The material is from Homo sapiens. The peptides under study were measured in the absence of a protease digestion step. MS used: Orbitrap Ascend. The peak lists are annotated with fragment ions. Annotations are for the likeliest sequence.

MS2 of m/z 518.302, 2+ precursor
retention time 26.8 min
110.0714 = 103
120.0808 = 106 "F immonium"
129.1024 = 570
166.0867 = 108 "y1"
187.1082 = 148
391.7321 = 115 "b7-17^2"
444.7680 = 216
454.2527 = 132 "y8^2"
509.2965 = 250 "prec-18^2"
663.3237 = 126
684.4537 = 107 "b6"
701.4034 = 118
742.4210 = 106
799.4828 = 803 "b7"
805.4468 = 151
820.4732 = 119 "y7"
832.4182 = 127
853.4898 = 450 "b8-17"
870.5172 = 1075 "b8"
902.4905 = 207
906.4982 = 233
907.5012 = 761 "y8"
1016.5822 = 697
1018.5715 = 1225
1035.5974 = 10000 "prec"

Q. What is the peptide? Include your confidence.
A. KSARKIDAF
How sure: 0.99